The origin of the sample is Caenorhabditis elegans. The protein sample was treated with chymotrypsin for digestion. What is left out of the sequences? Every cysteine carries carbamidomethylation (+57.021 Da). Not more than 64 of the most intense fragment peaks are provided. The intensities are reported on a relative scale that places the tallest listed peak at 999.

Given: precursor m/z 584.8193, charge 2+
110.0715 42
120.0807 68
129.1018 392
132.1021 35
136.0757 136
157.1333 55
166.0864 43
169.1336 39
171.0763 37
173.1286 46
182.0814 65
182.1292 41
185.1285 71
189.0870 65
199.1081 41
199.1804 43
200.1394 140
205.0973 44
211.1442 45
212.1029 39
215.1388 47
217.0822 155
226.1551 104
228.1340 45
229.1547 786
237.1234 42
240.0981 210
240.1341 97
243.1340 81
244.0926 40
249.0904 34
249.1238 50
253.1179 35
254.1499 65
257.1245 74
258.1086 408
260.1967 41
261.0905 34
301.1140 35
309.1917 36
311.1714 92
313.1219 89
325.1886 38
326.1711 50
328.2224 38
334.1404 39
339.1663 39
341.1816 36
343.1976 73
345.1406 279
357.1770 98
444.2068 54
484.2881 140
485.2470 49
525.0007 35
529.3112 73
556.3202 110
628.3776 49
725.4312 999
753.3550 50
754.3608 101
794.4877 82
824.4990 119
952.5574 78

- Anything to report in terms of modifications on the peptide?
  No, none to report.

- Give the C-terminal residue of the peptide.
  Arginine [R].

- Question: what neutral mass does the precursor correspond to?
  1167.624 Da, i.e. (m/z − 1.00728) × 2.

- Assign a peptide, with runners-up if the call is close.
  SEQVPVGSIPR (confidence 99%)

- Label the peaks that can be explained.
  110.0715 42 ?
120.0807 68 ?
129.1018 392 ?
132.1021 35 ?
136.0757 136 ?
157.1333 55 ?
166.0864 43 ?
169.1336 39 ?
171.0763 37 ?
173.1286 46 ?
182.0814 65 ?
182.1292 41 ?
185.1285 71 ?
189.0870 65 a2
199.1081 41 ?
199.1804 43 ?
200.1394 140 ?
205.0973 44 ?
211.1442 45 ?
212.1029 39 ?
215.1388 47 ?
217.0822 155 b2
226.1551 104 ?
228.1340 45 ?
229.1547 786 ?
237.1234 42 ?
240.0981 210 ?
240.1341 97 ?
243.1340 81 ?
244.0926 40 ?
249.0904 34 ?
249.1238 50 ?
253.1179 35 ?
254.1499 65 int(PVG)
257.1245 74 ?
258.1086 408 ?
260.1967 41 ?
261.0905 34 ?
301.1140 35 ?
309.1917 36 ?
311.1714 92 ?
313.1219 89 ?
325.1886 38 int(QVP)
326.1711 50 ?
328.2224 38 ?
334.1404 39 ?
339.1663 39 int(EQV-H2O)
341.1816 36 int(PVGS)
343.1976 73 ?
345.1406 279 b3
357.1770 98 int(EQV)
444.2068 54 b4
484.2881 140 ?
485.2470 49 ?
525.0007 35 ?
529.3112 73 y5
556.3202 110 ?
628.3776 49 y6
725.4312 999 y7
753.3550 50 ?
754.3608 101 ?
794.4877 82 ?
824.4990 119 y8
952.5574 78 y9

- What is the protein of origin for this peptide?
  DNA replication licensing factor MCM7 (mcm-7, O16297), residues 254 to 264.

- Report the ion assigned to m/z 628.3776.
  The ion y6 accounts for m/z 628.3776: the last 6 residues (VGSIPR), charge 1+.